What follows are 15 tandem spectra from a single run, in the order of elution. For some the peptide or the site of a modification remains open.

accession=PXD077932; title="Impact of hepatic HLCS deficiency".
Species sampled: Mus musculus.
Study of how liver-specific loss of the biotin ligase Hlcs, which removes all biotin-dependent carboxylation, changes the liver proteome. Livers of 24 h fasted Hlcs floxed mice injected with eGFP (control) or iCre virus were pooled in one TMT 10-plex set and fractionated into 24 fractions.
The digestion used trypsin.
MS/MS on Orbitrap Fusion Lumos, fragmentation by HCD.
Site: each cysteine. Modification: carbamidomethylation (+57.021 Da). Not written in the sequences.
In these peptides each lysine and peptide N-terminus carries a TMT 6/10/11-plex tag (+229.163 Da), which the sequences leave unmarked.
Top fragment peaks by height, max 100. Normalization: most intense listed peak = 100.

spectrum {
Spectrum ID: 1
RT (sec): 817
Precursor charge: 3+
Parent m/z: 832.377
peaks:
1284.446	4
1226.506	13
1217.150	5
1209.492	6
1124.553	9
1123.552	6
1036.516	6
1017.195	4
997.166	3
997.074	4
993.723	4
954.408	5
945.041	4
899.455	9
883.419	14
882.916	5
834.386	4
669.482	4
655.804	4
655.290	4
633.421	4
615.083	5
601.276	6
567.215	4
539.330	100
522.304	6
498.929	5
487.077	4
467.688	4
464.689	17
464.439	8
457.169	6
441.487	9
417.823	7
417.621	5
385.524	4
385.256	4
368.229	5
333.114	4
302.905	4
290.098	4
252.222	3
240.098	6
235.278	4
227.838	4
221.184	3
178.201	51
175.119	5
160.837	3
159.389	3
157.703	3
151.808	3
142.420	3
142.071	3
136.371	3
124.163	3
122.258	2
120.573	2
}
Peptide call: none found

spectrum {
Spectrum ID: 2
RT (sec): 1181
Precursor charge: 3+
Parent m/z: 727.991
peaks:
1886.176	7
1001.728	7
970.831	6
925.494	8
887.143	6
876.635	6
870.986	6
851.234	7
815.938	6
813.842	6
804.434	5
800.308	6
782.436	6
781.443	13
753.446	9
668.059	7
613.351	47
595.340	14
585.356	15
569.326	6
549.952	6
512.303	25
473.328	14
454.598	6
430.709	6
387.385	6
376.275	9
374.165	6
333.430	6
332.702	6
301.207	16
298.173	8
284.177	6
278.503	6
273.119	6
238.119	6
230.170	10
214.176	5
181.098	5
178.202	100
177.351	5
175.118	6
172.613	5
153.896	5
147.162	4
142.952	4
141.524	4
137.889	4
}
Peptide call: none found

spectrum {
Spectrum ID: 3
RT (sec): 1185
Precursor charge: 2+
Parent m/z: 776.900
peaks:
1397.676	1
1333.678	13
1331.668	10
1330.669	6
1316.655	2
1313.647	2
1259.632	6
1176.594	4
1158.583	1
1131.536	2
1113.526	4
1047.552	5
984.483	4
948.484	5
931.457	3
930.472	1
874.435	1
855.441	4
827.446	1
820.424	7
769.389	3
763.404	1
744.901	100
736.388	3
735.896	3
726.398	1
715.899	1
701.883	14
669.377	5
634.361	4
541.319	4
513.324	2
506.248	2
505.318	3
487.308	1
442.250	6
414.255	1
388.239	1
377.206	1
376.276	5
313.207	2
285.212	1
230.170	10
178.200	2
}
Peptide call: M(+15.99)EVQGEEEK
Match probability: 0.99
Alternative assignments: -
Chemical formula: C59[13C]8H111N13[15N]2O24S
Taxon: Mus musculus
Peak annotations: intact tag at 230.17, y1 at 376.28, b1 at 377.21, b2-CH4SO at 442.25, y2-H2O at 487.31, y2 at 505.32, b2 at 506.25, b3-CH4SO at 541.32, y3 at 634.36, b4-CH4SO at 669.38, b5-CH4SO at 726.40, prec-CH4SO^2 at 744.90, y4 at 763.40, y5 at 820.42, b6-CH4SO at 855.44, y6-H2O at 930.47, y6-NH3 at 931.46, y6 at 948.48, b7-CH4SO at 984.48, y7 at 1047.55, b8-CH4SO at 1113.53, y8-H2O at 1158.58, y8 at 1176.59

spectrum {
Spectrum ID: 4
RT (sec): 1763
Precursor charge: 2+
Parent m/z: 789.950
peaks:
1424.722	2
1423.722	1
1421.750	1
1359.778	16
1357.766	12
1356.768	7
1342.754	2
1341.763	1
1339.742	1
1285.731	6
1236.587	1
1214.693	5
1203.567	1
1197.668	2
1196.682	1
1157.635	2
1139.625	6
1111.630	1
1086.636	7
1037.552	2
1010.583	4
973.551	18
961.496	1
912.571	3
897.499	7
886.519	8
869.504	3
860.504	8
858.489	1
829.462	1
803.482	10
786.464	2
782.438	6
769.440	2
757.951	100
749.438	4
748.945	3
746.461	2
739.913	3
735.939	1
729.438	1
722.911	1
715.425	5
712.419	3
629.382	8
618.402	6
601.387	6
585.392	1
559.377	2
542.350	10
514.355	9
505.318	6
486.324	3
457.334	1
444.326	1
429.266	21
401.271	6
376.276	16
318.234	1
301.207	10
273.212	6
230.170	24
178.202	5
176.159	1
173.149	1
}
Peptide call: AQISM(+15.99)GQLEK
Match probability: 0.99
Alternative assignments: -
Chemical formula: C62[13C]8H121N15[15N]2O21S
Taxon: Mus musculus
Peak annotations: intact tag at 230.17, a1 at 273.21, b1 at 301.21, y1 at 376.28, a2 at 401.27, b2 at 429.27, y2 at 505.32, a3 at 514.36, b3 at 542.35, a4 at 601.39, y3 at 618.40, b4 at 629.38, b5-CH4SO at 712.42, y4-NH3 at 729.44, y4 at 746.46, prec-CH4SO^2 at 757.95, b6-CH4SO at 769.44, y5-NH3 at 786.46, y5 at 803.48, y6-CH4SO at 886.52, b7-CH4SO at 897.50, b7 at 961.50, y7-CH4SO at 973.55, b8-CH4SO at 1010.58, y7 at 1037.55, y8-CH4SO at 1086.64, b9-CH4SO at 1139.63, y9-CH4SO at 1214.69

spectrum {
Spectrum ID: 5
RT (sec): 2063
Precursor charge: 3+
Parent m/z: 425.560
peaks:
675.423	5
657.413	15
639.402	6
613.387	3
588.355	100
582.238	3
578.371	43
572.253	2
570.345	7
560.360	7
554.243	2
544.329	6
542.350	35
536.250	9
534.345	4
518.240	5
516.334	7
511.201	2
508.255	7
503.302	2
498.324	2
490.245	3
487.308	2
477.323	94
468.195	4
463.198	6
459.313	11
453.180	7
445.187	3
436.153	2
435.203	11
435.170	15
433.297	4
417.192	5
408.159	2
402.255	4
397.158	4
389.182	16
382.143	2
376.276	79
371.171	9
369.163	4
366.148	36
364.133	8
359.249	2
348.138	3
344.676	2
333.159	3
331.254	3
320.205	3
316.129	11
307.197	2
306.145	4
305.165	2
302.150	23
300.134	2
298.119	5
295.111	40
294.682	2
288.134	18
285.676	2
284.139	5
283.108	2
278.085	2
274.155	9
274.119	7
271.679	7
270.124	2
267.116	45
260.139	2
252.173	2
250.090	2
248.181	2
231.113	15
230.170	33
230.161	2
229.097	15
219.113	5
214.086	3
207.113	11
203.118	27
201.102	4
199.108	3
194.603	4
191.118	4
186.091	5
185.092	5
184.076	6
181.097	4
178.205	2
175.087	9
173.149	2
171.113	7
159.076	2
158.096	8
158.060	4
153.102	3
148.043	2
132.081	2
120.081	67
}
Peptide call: not identified

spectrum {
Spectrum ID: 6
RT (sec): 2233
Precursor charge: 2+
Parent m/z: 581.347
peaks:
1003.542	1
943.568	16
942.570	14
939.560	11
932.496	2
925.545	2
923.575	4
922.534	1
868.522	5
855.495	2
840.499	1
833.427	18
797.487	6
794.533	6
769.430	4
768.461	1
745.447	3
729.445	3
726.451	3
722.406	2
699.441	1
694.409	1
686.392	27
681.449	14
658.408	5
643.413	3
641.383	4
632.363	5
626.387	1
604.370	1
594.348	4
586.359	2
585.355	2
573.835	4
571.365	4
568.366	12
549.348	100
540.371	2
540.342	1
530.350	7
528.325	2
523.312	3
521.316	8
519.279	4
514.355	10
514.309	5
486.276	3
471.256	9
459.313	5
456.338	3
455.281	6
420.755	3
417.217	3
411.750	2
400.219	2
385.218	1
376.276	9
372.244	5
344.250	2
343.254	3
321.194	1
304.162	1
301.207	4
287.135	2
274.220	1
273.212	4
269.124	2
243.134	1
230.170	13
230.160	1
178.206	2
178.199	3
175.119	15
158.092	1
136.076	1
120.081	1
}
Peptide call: AAM(+15.99)ILLER
Match probability: 0.90
Alternative assignments: -
Chemical formula: C48[13C]4H93N12[15N]O14S
Taxon: Mus musculus
Peak annotations: y1-NH3 at 158.09, y1 at 175.12, intact tag at 230.17, a1 at 273.21, y2-NH3 at 287.14, b1 at 301.21, y2 at 304.16, a2 at 344.25, b2 at 372.24, y3-NH3 at 400.22, b3-CH4SO at 455.28, b3 at 519.28, prec-CH4SO^2 at 549.35, b4-CH4SO at 568.37, a4 at 604.37, y5-NH3 at 626.39, b4 at 632.36, y5 at 643.41, b5-CH4SO at 681.45, y6-CH4SO at 726.45, b5 at 745.45, b6-CH4SO at 794.53, y7-CH4SO at 797.49, b7-CH4SO at 923.58

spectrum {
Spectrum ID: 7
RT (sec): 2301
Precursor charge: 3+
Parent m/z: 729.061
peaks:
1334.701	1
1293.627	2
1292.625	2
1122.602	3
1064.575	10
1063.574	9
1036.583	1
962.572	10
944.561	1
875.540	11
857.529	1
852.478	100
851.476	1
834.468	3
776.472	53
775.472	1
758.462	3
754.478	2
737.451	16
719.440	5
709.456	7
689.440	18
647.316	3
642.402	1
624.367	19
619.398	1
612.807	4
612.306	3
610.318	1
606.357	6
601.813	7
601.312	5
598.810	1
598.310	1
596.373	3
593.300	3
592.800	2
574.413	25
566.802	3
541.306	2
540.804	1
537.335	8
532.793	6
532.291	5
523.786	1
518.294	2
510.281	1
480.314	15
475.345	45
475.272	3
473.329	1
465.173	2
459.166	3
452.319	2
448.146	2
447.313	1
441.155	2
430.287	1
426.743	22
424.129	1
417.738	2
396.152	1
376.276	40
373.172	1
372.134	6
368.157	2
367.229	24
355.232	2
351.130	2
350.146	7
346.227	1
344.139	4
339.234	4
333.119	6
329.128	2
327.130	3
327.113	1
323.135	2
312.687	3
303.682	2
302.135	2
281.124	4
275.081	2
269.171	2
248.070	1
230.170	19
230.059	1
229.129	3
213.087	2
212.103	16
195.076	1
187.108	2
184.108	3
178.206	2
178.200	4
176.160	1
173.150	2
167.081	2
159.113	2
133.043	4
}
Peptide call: HIGSIDPNCSVSDVVK
Match probability: 0.99
Alternative assignments: -
Chemical formula: C88[13C]8H159N23[15N]2O30S
Taxon: Mus musculus
Peak annotations: immonium C(cam) at 133.04, int SV-CO at 159.11, int PN-CO at 184.11, int SV at 187.11, int PN at 212.10, int DP at 213.09, int CS-H2O at 230.06, intact tag at 230.17, int CS at 248.07, b3^2 at 269.17, int NC at 275.08, int VSD at 302.14, b4-H2O^2 at 303.68, b4^2 at 312.69, int DPN at 327.13, a1 at 339.23, b1 at 367.23, int PNC at 372.13, int GSID at 373.17, y1 at 376.28, b6-H2O^2 at 417.74, b6^2 at 426.74, a2 at 452.32, int PNCS at 459.17, b7^2 at 475.27, y2 at 475.35, b2 at 480.31, b8^2 at 532.29, b8^2+i at 532.79, b3 at 537.34, y3 at 574.41, a4 at 596.37, b4-H2O at 606.36, y9-NH3^2 at 610.32, b9^2 at 612.31, b9^2+i at 612.81, b4 at 624.37, y4 at 689.44, a5 at 709.46, b5-H2O at 719.44, b5 at 737.45, y5-H2O at 758.46, y5 at 776.47, b6-H2O at 834.47, b6 at 852.48, y6-H2O at 857.53, y6 at 875.54, y7-H2O at 944.56, y7 at 962.57, b8 at 1063.57, b8+i at 1064.58, y8 at 1122.60, b10-H2O at 1292.63, b10-H2O+i at 1293.63

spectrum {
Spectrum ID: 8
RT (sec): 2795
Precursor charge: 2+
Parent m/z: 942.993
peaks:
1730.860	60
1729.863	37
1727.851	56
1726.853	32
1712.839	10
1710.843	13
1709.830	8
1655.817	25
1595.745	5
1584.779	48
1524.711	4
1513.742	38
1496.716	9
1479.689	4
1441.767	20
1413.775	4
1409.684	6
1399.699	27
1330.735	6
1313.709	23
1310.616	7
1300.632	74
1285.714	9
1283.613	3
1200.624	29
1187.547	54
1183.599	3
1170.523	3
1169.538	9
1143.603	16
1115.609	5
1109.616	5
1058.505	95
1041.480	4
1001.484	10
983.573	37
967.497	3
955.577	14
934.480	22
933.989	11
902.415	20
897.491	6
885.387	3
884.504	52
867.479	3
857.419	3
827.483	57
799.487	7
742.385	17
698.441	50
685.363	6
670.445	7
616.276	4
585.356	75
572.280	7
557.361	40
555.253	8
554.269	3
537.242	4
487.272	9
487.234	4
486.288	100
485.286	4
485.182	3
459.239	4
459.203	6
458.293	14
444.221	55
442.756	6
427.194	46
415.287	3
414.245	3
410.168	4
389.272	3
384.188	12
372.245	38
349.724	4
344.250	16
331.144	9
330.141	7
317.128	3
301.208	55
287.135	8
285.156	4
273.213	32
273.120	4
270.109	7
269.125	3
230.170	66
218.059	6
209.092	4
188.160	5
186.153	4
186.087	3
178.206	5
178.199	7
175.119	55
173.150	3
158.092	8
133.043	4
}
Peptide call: AANVLEGVCGLQPGDR
Match probability: 0.99
Alternative assignments: -
Chemical formula: C76[13C]4H134N23[15N]O26S
Taxon: Mus musculus
Peak annotations: immonium C(cam) at 133.04, y1-NH3 at 158.09, y1 at 175.12, int AN at 186.09, int CG at 218.06, intact tag at 230.17, int PGD at 270.11, y2-NH3 at 273.12, a1 at 273.21, int ANV at 285.16, b1 at 301.21, int GVC at 317.13, y3-NH3 at 330.14, int CGL at 331.14, a2 at 344.25, b2 at 372.25, y4-NH3 at 427.19, y4 at 444.22, a3 at 458.29, int CGLQ at 459.20, b3 at 486.29, y5-H2O at 554.27, y5-NH3 at 555.25, a4 at 557.36, y5 at 572.28, b4 at 585.36, a5 at 670.45, y6 at 685.36, b5 at 698.44, y7 at 742.39, a6 at 799.49, b6 at 827.48, b7-NH3 at 867.48, b7 at 884.50, y8-NH3 at 885.39, y8 at 902.42, prec-H2O^2 at 933.99, prec-NH3^2 at 934.48, a8 at 955.58, b8 at 983.57, y9 at 1001.48, y10-NH3 at 1041.48, y10 at 1058.51, a9 at 1115.61, b9 at 1143.60, y11-H2O at 1169.54, y11-NH3 at 1170.52, b10-NH3 at 1183.60, y11 at 1187.55, b10 at 1200.62, y12-NH3 at 1283.61, a11 at 1285.71, y12 at 1300.63, b11 at 1313.71, y13 at 1399.70, a12 at 1413.78, b12 at 1441.77, y14-NH3 at 1496.72, y14 at 1513.74, y15 at 1584.78

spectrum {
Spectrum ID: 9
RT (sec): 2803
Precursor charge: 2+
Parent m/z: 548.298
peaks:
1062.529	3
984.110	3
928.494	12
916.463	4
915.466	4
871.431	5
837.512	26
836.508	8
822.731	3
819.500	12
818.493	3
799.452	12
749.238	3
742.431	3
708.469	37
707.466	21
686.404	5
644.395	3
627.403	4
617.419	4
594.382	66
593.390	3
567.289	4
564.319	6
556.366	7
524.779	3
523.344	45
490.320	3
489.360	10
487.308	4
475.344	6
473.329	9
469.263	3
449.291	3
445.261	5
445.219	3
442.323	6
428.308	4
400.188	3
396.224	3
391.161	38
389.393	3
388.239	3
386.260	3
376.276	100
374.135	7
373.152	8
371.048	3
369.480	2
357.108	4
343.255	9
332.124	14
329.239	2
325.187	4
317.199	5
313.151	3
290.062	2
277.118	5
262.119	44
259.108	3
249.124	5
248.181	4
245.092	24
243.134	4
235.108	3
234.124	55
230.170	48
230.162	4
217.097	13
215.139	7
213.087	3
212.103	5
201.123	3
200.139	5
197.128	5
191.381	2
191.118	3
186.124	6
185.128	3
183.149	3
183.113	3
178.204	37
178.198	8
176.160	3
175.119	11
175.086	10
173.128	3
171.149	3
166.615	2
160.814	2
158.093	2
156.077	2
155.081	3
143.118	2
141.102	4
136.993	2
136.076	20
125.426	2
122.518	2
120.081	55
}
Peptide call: none found

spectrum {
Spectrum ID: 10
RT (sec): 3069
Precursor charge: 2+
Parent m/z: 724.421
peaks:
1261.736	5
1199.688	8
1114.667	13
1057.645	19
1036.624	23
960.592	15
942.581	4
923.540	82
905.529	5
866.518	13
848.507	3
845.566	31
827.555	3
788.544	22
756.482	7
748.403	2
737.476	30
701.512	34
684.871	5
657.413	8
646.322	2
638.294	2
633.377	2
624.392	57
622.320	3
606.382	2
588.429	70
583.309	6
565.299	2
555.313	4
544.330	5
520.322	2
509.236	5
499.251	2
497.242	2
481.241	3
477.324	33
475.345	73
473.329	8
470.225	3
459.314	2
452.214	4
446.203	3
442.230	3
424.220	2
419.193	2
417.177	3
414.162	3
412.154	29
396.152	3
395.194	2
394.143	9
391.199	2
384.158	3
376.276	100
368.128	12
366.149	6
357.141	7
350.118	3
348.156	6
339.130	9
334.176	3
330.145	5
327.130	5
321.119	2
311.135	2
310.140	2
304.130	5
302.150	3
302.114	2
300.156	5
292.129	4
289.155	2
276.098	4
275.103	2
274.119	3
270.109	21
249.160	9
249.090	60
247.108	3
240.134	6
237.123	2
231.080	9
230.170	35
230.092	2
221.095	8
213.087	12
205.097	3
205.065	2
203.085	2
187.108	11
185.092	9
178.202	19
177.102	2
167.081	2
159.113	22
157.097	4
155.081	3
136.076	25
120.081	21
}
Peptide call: unassigned
Some peaks fit a peptide that may have been co-isolated: GVSAIVYM(+15.99)VDAADQEK, 3+, precursor 724.05. Ions: y1 at 376.28, b4 at 544.33, y3 at 633.38, b5 at 657.41, y4 at 748.40, b6 at 756.48

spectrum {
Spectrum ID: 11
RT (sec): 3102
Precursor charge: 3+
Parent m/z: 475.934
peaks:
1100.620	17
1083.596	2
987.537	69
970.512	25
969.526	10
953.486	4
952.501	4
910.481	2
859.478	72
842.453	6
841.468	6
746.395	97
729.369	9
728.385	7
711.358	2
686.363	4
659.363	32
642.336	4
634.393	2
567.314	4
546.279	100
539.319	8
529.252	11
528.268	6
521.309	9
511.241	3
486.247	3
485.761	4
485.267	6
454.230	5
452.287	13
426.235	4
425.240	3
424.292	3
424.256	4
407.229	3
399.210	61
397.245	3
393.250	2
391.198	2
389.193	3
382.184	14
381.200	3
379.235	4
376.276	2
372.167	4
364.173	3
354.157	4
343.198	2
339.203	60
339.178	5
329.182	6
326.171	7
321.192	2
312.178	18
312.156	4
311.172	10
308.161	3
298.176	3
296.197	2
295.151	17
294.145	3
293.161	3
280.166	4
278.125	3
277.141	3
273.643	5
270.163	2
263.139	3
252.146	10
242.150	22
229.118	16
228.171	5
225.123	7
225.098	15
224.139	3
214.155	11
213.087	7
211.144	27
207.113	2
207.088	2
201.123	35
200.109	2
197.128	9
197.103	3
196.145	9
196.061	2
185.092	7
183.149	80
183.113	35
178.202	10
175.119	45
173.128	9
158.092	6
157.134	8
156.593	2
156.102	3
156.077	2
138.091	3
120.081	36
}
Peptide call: unknown

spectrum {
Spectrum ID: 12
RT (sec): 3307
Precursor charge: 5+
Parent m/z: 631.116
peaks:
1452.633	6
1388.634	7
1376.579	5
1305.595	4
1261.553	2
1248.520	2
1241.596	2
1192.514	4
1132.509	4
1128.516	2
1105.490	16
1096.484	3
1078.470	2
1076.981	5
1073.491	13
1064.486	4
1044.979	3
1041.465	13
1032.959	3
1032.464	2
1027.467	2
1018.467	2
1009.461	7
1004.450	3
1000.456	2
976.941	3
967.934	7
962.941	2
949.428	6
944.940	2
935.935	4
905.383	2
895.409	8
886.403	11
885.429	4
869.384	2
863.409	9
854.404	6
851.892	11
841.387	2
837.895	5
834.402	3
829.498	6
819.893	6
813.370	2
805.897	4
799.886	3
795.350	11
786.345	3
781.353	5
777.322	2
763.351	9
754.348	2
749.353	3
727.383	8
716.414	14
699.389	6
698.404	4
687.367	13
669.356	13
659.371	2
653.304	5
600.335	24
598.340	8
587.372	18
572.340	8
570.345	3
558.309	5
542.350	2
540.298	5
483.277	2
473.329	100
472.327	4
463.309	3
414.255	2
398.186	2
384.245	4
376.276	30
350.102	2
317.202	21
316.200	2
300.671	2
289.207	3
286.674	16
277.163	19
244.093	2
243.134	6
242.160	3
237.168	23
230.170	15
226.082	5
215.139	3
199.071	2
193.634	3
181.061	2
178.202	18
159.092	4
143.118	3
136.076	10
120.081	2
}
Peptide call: SPWSM(+15.99)DENLM(+15.99)HISYEAGILENPK
Match probability: 0.99
Alternative assignments: -
Chemical formula: C133[13C]8H217N31[15N]2O44S2
Taxon: Mus musculus
Peak annotations: immonium Y at 136.08, immonium W at 159.09, int LE-CO at 215.14, int EN-H2O at 226.08, intact tag at 230.17, y2^2 at 237.17, int LE at 243.13, int EN at 244.09, a1 at 289.21, b1 at 317.20, int SM(+15.99)D at 350.10, y1 at 376.28, int LM(+15.99)H at 398.19, b2 at 414.26, y2 at 473.33, y3-NH3 at 570.35, a3 at 572.34, y3 at 587.37, b3 at 600.34, a4 at 659.37, b4-H2O at 669.36, b4 at 687.37, y4-H2O at 698.40, y4-NH3 at 699.39, y4 at 716.41, b11-H2O^2 at 786.35, b11^2 at 795.35, y5 at 829.50, b5 at 834.40, b12^2 at 851.89, b6-CH4SO at 885.43, b13-H2O^2 at 886.40, b13^2 at 895.41, b6 at 949.43, b14-H2O^2 at 967.93, b14^2 at 976.94, b15-H2O^2 at 1032.46, b15-H2O^2+i at 1032.96, b15^2 at 1041.47, b16^2 at 1076.98, b7 at 1078.47, b17-H2O^2 at 1096.48, b17^2 at 1105.49, b8-CH4SO at 1128.52, b8 at 1192.51, b9-CH4SO at 1241.60, b9 at 1305.60, b22^2 at 1388.63, b10 at 1452.63

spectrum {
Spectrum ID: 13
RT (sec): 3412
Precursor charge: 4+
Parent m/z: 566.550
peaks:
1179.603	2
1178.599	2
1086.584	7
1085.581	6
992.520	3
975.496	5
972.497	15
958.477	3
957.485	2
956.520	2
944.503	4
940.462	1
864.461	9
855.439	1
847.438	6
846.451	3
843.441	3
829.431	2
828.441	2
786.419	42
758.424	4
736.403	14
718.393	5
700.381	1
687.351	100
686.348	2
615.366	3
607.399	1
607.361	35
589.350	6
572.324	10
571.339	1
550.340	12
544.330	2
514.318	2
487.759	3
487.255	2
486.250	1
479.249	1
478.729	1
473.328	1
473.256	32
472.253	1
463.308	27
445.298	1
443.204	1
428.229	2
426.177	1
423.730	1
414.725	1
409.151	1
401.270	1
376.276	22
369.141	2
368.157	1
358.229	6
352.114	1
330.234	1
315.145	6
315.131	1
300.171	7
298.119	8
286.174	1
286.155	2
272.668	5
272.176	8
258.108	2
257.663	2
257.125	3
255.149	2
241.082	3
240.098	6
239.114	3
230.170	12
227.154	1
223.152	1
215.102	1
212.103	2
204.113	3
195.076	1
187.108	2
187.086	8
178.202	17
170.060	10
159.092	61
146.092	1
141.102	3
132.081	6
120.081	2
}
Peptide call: QDVDVWLWQQEGSSK
Match probability: 0.99
Alternative assignments: -
Chemical formula: C96[13C]8H157N23[15N]2O31
Taxon: Mus musculus
Peak annotations: immonium W at 159.09, int DV-CO at 187.11, int DV at 215.10, y2-H2O^2 at 223.15, intact tag at 230.17, int QE-H2O at 240.10, int QQ at 257.13, int QE at 258.11, int WL-CO at 272.18, int VW at 286.16, int WL at 300.17, int QEG at 315.13, int WQ at 315.15, a1 at 330.23, b1 at 358.23, y1 at 376.28, y6-H2O^2 at 423.73, int LWQ at 428.23, int WQQ at 443.20, y2-H2O at 445.30, y2 at 463.31, b2 at 473.26, int WLW at 486.25, y7-H2O^2 at 487.76, a3 at 544.33, y3 at 550.34, b3 at 572.32, y4-H2O at 589.35, y4 at 607.36, b4 at 687.35, y5-H2O at 718.39, y5 at 736.40, a5 at 758.42, b5 at 786.42, y6-H2O at 846.45, y6-NH3 at 847.44, y6 at 864.46, a6 at 944.50, b6 at 972.50, y7-NH3 at 975.50, y7 at 992.52, b7 at 1085.58, b7+i at 1086.58, y8 at 1178.60, y8+i at 1179.60

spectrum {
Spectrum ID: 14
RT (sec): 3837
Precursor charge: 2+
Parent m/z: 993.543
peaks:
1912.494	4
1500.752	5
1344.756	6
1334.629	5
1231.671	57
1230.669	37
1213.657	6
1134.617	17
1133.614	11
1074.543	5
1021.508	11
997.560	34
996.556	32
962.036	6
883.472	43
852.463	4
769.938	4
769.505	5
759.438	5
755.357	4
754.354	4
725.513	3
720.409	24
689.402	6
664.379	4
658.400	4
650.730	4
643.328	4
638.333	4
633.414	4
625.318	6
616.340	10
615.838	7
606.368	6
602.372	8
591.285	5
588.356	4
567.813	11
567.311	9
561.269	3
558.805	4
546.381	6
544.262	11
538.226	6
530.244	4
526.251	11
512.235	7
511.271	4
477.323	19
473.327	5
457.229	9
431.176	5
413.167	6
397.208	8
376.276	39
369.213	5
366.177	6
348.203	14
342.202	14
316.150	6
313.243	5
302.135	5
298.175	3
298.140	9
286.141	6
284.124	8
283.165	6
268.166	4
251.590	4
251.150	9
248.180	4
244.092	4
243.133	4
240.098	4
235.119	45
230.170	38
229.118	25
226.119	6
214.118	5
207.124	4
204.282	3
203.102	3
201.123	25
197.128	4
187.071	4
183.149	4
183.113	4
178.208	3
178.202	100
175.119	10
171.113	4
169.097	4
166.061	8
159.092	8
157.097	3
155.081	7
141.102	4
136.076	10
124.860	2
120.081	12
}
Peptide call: not identified

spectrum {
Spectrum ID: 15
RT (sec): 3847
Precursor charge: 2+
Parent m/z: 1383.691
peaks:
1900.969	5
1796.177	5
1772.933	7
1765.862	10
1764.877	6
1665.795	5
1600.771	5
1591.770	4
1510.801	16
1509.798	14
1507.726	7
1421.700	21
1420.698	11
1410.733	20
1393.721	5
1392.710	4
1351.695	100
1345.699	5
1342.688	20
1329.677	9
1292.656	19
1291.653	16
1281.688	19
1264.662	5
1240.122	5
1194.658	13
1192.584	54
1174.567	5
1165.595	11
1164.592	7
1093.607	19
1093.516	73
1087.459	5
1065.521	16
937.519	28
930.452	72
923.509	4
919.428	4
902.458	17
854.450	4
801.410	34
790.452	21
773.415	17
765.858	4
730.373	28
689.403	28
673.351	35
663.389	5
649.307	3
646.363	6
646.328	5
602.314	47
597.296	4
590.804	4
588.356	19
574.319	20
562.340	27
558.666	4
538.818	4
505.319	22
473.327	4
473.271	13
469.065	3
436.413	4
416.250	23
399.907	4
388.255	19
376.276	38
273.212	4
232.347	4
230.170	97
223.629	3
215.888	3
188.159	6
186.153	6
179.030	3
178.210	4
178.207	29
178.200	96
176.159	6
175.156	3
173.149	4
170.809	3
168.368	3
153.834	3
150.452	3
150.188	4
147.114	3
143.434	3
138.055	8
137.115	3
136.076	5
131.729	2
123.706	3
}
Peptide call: no reliable match
Some peaks fit a peptide that may have been co-isolated: WGEAGAEYVVESTGVFTTM(+15.99)EK, 2+, precursor 1383.19. Ions: y1 at 376.28, b2 at 473.27, y2 at 505.32, b3 at 602.31, b4 at 673.35, b5 at 730.37, b6 at 801.41, y5 at 854.45, b7 at 930.45, b8 at 1093.52, b9 at 1192.58, b10 at 1291.65, b11 at 1420.70, b12 at 1507.73, b14 at 1665.80